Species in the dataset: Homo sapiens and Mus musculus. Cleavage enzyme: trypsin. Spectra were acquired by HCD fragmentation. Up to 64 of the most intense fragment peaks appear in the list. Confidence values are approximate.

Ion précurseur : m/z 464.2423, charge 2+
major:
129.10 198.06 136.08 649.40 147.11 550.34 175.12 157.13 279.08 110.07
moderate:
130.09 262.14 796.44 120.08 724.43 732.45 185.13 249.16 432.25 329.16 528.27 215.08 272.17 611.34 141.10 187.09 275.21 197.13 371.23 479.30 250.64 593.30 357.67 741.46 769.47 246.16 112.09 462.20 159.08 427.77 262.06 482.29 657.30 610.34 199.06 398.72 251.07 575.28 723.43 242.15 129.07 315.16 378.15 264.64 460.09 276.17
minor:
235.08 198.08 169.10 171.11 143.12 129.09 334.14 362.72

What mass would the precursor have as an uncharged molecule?
That works out to 926.470 Da: (m/z − 1.00728) × 2.

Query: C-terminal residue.
It is lysine (K).

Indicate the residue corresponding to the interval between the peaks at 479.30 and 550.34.
The spacing comes out at 71.04. That corresponds to alanine (A), residue mass 71.04.

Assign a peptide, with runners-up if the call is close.
MM(ox)VAGFKK, very high, 99%

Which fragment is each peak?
[(120.08, "imm(F)"), (129.10, "y1-H2O"), (130.09, "y1-NH3"), (147.11, "y1"), (215.08, "b2-CH4SO"), (275.21, "y2"), (279.08, "b2"), (378.15, "b3"), (398.72, "y7++"), (432.25, "precursor-CH4SO++"), (479.30, "y4"), (550.34, "y5"), (649.40, "y6"), (796.44, "y7")]

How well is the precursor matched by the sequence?
The theoretical m/z is 464.2432, which gives an error of -1.9 ppm.

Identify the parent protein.
Heterogeneous nuclear ribonucleoprotein U (HNRNPU, Q00839, Homo sapiens), residues 537 to 544; number of other genes with the same peptide: 1.